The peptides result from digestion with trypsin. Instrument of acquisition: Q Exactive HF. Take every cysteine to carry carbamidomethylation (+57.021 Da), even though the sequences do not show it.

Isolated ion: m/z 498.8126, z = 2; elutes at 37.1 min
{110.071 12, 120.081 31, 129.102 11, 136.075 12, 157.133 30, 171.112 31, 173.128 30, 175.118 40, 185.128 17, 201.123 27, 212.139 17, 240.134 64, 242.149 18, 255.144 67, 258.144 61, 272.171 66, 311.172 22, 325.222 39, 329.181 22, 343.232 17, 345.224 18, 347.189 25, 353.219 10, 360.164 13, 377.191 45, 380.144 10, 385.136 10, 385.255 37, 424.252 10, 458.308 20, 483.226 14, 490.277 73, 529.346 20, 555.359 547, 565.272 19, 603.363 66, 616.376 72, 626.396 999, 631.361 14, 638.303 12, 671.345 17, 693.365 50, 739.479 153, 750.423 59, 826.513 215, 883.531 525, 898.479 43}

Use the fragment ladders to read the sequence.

Neutral mass 995.611 Da (precursor m/z 498.8126, 2+).

Starting from water plus a proton (19.018), the y series reads from the C-terminus:
y1 175.118: +156.100 = R
y2 272.171: +97.053 = P
y3 385.255: +113.084 = L/I
y5 555.359: +170.104 = perhaps A + V, or G + L/I (order unknown)
y6 626.396: +71.037 = A
y7 739.479: +113.083 = L/I
y8 826.513: +87.034 = S
y9 883.531: +57.018 = G
Delta mass, final y ion to intact peptide (MH+): 113.09 = L/I

b-ion series, N-terminus onward, starting at 1.007 (a proton):
b2 171.112: +170.105 = perhaps A + V, or G + L/I (order unknown)
b3 258.144: +87.032 = S

Together the steps give LGSLA{170.104}LPR, with each open stretch written as its mass. Read L as L or I.

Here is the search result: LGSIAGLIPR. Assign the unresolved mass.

The gap of 170.104 is GL, calculated 170.106.
The peptide's calculated mass is 995.613 Da.

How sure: near certain, 99%
Peaks accounted for: 157.13 = internal IA-CO; 171.11 = b2; 173.13 = internal SI-CO; 175.12 = y1; 185.13 = internal IA; 201.12 = internal SI; 240.13 = b3-H2O; 242.15 = internal IAG; 255.14 = y2-NH3; 258.14 = b3; 272.17 = y2; 329.18 = internal GSIA; 353.22 = b4-H2O; 385.26 = y3; 424.25 = b5-H2O; 555.36 = y5; 626.40 = y6; 739.48 = y7; 826.51 = y8; 883.53 = y9